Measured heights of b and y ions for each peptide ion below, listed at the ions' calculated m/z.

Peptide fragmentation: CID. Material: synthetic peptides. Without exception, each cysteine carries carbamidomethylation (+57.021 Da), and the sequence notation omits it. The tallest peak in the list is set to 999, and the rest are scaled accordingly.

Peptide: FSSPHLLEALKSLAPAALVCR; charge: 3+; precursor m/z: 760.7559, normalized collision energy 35
  '235.108','10' [b2]
  '393.718','140' [y7 2+]
  '429.237','30' [y8 2+]
  '434.218','30' [y3]
  '529.295','10' [y10 2+]
  '547.302','50' [y4]
  '548.295','20' [b10 2+]
  '556.251','60' [b5]
  '593.342','50' [y11 2+]
  '612.343','40' [b11 2+]
  '618.339','70' [y5]
  '649.884','20' [y12 2+]
  '655.859','100' [b12 2+]
  '669.336','70' [b6]
  '685.403','70' [y13 2+]
  '689.376','70' [y6]
  '712.401','200' [b13 2+]
  '747.919','210' [b14 2+]
  '749.924','60' [y14 2+]
  '782.420','70' [b7]
  '786.429','999' [y7]
  '796.446','20' [b15 2+]
  '806.466','70' [y15 2+]
  '831.964','20' [b16 2+]
  '857.466','310' [y8]
  '863.008','40' [y16 2+]
  '867.483','40' [b17 2+]
  '911.462','70' [b8]
  '924.025','40' [b18 2+]
  '931.538','50' [y17 2+]
  '970.550','90' [y9]
  '973.559','30' [b19 2+]
  '980.064','160' [y18 2+]
  '982.499','70' [b9]
  '1023.580','70' [y19 2+]
  '1053.574','10' [b20 2+]
  '1057.582','160' [y10]
  '1067.096','40' [y20 2+]
  '1095.583','230' [b10]
  '1223.678','20' [b11]
  '1494.832','40' [b14]

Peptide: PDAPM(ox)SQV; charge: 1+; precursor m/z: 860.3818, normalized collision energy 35
  '333.177','20' [y3]
  '381.177','20' [b4]
  '480.212','20' [y4]
  '528.212','80' [b5]
  '577.265','999' [y5]
  '615.244','90' [b6]
  '648.302','390' [y6]
  '743.303','500' [b7]
  '763.329','10' [y7]

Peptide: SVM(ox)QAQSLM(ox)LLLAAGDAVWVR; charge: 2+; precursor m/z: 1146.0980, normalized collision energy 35
  '460.267','380' [y3]
  '462.202','40' [b4]
  '529.293','30' [y10 2+]
  '533.239','60' [b5]
  '559.335','60' [y4]
  '585.835','30' [y11 2+]
  '630.372','210' [y5]
  '661.297','10' [b6]
  '715.895','40' [y13 2+]
  '745.399','240' [y6]
  '748.329','50' [b7]
  '772.437','20' [y14 2+]
  '802.421','859' [y7]
  '815.953','50' [y15 2+]
  '861.413','70' [b8]
  '873.458','909' [y8]
  '879.982','30' [y16 2+]
  '915.501','30' [y17 2+]
  '944.495','999' [y9]
  '979.530','70' [y18 2+]
  '1008.449','100' [b9]
  '1053.048','100' [y19 2+]
  '1057.579','719' [y10]
  '1102.582','280' [y20 2+]
  '1121.533','170' [b10]
  '1170.663','250' [y11]
  '1234.617','280' [b11]
  '1283.747','300' [y12]
  '1347.701','270' [b12]
  '1418.738','270' [b13]
  '1430.782','230' [y13]
  '1489.775','430' [b14]
  '1543.866','100' [y14]
  '1546.797','60' [b15]
  '1630.899','260' [y15]
  '1661.824','90' [b16]
  '1732.861','150' [b17]
  '1758.957','100' [y16]
  '1829.994','80' [y17]
  '1831.929','300' [b18]

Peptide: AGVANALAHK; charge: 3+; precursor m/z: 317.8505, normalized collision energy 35
  '129.066','100' [b2]
  '147.113','40' [y1]
  '228.134','20' [b3]
  '234.650','20' [y4 2+]
  '299.171','20' [b4]
  '327.190','20' [y6 2+]
  '355.209','60' [y3]
  '362.709','340' [y7 2+]
  '403.219','30' [b9 2+]
  '412.243','529' [y8 2+]
  '413.214','240' [b5]
  '440.754','999' [y9 2+]
  '468.293','20' [y4]
  '484.251','20' [b6]

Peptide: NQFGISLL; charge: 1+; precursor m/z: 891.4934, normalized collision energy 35
  '332.218','10' [y3]
  '390.177','90' [b3]
  '445.302','10' [y4]
  '447.199','220' [b4]
  '502.324','50' [y5]
  '560.283','539' [b5]
  '647.315','330' [b6]
  '649.392','559' [y6]
  '760.399','999' [b7]
  '777.451','50' [y7]

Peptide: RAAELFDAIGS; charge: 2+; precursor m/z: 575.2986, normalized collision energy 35
  '276.155','30' [y3]
  '347.193','10' [y4]
  '402.206','20' [b7 2+]
  '428.225','20' [b4]
  '437.725','260' [b8 2+]
  '462.219','40' [y5]
  '494.267','999' [b9 2+]
  '522.777','579' [b10 2+]
  '541.309','40' [b5]
  '609.288','30' [y6]
  '688.378','70' [b6]
  '722.372','20' [y7]
  '803.405','50' [b7]
  '874.442','390' [b8]
  '987.526','220' [b9]
  '1044.547','20' [b10]

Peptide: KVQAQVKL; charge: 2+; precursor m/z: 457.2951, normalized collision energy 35
  '132.102','10' [y1]
  '228.171','190' [b2]
  '244.166','20' [y4 2+]
  '260.197','250' [y2]
  '327.700','20' [b6 2+]
  '343.713','20' [y6 2+]
  '356.229','100' [b3]
  '359.265','90' [y3]
  '391.748','40' [b7 2+]
  '393.248','40' [y7 2+]
  '427.266','170' [b4]
  '487.324','30' [y4]
  '555.325','180' [b5]
  '558.361','170' [y5]
  '654.393','999' [b6]
  '686.420','330' [y6]
  '782.488','160' [b7]
  '785.488','420' [y7]

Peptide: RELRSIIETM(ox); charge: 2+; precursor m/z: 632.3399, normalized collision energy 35
  '286.151','111' [b2]
  '434.772','111' [b7 2+]
  '499.293','999' [b8 2+]
  '549.817','333' [b9 2+]

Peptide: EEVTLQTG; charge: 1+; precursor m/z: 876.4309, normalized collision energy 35
  '259.092','20' [b2]
  '305.146','70' [y3]
  '358.161','120' [b3]
  '418.230','60' [y4]
  '459.209','90' [b4]
  '519.277','210' [y5]
  '572.293','649' [b5]
  '618.346','100' [y6]
  '700.351','899' [b6]
  '801.399','999' [b7]

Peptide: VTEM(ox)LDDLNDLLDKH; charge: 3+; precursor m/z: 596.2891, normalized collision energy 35
  '201.123','40' [b2]
  '284.172','30' [y2]
  '313.187','20' [y5 2+]
  '399.199','20' [y3]
  '427.722','20' [y7 2+]
  '477.201','20' [b4]
  '484.264','100' [y8 2+]
  '512.283','30' [y4]
  '541.777','50' [y9 2+]
  '599.291','20' [y10 2+]
  '625.367','20' [y5]
  '655.833','130' [y11 2+]
  '705.312','10' [b6]
  '729.351','180' [y12 2+]
  '740.394','20' [y6]
  '793.872','999' [y13 2+]
  '820.339','30' [b7]
  '844.396','549' [y14 2+]
  '854.437','10' [y7]
  '1162.493','10' [b10]

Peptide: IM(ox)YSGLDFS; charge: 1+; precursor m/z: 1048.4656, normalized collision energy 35
  '424.190','10' [b3]
  '511.222','30' [b4]
  '568.244','40' [b5]
  '625.283','50' [y6]
  '681.328','90' [b6]
  '788.346','160' [y7]
  '796.355','200' [b7]
  '935.382','20' [y8]
  '943.423','999' [b8]